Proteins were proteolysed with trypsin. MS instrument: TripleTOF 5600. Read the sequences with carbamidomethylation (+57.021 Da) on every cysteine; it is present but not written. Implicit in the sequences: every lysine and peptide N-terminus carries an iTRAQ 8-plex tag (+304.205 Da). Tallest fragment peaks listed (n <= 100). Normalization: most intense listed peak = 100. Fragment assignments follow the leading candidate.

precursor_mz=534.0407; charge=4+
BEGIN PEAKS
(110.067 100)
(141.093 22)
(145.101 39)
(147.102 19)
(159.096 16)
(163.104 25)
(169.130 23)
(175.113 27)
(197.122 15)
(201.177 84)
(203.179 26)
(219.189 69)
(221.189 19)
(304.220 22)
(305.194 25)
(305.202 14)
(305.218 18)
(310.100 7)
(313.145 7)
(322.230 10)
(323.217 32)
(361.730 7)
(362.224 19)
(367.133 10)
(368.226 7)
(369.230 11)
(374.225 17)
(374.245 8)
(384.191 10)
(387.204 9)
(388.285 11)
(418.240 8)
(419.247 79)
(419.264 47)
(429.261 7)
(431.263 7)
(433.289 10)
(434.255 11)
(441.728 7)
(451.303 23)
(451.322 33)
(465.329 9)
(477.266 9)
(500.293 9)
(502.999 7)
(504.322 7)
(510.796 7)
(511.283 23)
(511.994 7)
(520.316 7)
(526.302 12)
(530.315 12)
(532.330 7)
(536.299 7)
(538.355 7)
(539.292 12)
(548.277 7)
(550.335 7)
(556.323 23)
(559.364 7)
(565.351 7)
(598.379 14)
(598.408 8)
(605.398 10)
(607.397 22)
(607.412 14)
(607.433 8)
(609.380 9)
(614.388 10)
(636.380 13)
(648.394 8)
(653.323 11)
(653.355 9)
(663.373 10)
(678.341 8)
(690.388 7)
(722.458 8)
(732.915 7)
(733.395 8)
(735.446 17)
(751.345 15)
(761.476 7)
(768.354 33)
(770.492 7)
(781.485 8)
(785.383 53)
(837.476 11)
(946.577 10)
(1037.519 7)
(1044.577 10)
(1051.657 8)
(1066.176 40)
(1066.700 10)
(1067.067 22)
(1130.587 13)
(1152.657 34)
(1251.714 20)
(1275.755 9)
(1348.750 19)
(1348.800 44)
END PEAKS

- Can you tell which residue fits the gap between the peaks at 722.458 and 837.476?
  The residue matching the gap of 115.018 is aspartate (D), residue mass 115.027.

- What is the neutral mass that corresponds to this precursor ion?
  2132.134 Da, i.e. (m/z − 1.00728) × 4.

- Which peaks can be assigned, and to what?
  607.412 -> y2 +KR; 722.458 -> y3 +D; 361.730 -> y3^2+; 837.476 -> y4 +D; 526.302 -> y6^2+ +TI; 1152.657 -> y7 +T; 1251.714 -> y8 +V; 1348.750 -> y9 +P; 419.247 -> b1 +N; 556.323 -> b2 +H; 785.383 -> b4 +ND; 441.728 -> b5^2+ +P; 539.292 -> b2-17; 653.323 -> b3-17; 768.354 -> b4-17; 384.191 -> b4-18^2+

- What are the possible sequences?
  NHNDPVTTIDDKR, probability 99%